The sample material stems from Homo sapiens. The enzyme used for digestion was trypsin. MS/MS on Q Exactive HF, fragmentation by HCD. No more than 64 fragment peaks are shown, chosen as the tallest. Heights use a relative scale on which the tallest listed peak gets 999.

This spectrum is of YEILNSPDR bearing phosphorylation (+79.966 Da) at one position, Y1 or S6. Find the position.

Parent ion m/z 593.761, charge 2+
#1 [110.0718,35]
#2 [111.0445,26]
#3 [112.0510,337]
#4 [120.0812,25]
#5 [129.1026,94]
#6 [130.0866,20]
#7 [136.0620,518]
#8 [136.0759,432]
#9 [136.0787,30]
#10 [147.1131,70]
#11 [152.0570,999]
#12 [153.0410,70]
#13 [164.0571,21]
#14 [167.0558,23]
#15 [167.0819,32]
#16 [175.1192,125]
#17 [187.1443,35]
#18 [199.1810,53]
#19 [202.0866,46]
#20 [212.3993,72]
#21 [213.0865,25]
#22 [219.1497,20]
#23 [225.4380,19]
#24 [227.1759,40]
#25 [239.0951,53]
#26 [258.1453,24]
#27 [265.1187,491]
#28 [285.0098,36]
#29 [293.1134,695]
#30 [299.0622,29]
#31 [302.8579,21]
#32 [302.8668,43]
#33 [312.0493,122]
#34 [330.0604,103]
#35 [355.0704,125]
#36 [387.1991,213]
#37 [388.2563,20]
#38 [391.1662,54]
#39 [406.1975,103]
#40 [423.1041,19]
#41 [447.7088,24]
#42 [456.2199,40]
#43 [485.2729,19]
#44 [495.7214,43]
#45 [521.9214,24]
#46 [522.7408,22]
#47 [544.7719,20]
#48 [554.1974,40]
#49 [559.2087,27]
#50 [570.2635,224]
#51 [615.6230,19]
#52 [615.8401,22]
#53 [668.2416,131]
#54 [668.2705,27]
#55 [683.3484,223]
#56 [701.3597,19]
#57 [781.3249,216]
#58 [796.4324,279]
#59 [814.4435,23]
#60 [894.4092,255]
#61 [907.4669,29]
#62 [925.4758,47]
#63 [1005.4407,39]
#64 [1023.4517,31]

The site turns out to be S6: YEILNS[+79.9663]PDR. S6 fits b2 at 293.1134, y6 at 781.3249 and y7 at 894.4092; the alternative, Y1, fails to.

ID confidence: high
Ion assignments:
175.1192  y1
387.1991  y3
554.1974  y4
668.2416  y5
781.3249  y6
391.1662  y6++
894.4092  y7
447.7088  y7++
1023.4517  y8
293.1134  b2
406.1975  b3
456.2199  y4-H3PO4
570.2635  y5-H3PO4
683.3484  y6-H3PO4
796.4324  y7-H3PO4
925.4758  y8-H3PO4
1005.4407  y8-H2O
265.1187  a2
544.7719  prec-H3PO4++
199.1810  internal IL-CO
213.0865  internal PD
227.1759  internal IL
136.0759  immonium Y